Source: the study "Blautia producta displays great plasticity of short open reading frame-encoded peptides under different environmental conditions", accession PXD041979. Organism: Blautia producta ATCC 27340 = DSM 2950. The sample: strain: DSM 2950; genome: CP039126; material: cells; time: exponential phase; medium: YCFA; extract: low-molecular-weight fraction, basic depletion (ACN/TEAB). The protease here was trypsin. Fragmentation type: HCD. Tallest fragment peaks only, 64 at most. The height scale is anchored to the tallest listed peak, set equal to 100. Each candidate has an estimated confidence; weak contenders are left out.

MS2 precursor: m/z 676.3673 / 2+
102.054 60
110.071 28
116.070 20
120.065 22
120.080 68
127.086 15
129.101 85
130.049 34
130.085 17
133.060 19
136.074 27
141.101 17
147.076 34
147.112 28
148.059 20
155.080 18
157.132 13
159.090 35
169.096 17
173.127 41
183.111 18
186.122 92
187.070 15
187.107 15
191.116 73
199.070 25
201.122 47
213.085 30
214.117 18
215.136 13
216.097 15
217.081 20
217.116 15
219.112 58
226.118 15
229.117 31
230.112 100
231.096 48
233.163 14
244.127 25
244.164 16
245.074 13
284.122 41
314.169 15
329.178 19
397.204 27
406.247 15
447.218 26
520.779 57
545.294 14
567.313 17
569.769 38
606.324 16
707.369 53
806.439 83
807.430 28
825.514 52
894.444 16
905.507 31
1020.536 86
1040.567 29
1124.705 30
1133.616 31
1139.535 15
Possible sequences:
* AFIDVVTAEMKK	very high, 99%
PTMs: none
Molecular formula: C61H102N14O18S
Calculated monoisotopic mass: 1350.7217 Da
Mass error: -1.2 ppm
Intensity explained: 37%
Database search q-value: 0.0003
Organism: Blautia producta
Precursor neutral mass: 1350.720 Da
Order not fixed by the main ion series: A1-F2, A8-E9, M10-K11
Explained peaks: 102.054: E immonium, 120.080: F immonium, 129.101: y1-18, 130.085: y1-17, 147.112: y1, 191.116: a2, 219.112: b2, 314.169: internal-DVV, 406.247: y3, 447.218: b4, 567.313: y10^2, 606.324: y5, 707.369: y6, 806.439: y7, 905.507: y8, 1020.536: y9, 1133.616: y10